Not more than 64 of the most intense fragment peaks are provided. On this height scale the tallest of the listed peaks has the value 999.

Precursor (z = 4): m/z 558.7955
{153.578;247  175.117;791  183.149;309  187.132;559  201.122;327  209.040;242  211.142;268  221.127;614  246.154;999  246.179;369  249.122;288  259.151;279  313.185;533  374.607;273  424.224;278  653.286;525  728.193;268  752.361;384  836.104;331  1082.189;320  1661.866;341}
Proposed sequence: TFNEDLRPLLAPIVEYDAR
Chance of being right: 90%
Alternative assignments: nothing close
Chemical formula: C101H158N26O31
Share of listed intensity explained: 52%
Backbone bonds with an ion: 5 of 18
Marked peaks:
  175.12 y1
  183.15 int(PL-CO)
  211.14 int(PL)
  221.13 a2
  246.15 y2
  249.12 b2
  424.22 y7-H2O 2+
  653.29 y5
  752.36 y6

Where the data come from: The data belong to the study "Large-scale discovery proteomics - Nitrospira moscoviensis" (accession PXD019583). The sample material stems from Nitrospira moscoviensis. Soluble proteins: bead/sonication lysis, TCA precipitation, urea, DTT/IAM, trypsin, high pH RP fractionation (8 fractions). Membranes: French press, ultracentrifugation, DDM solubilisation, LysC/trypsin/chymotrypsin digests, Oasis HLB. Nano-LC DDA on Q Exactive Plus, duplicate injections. Experimental condition: run type: fraction series; strain: M-1; genome: NZ_CP011801.1; material: cells; medium: NOB mineral salts medium with nitrite; setting: membrane bioreactor, steady state; extract: soluble protein fraction, high pH reversed-phase fractionated; fraction: high pH fraction 6. Peptides were produced with trypsin as the protease.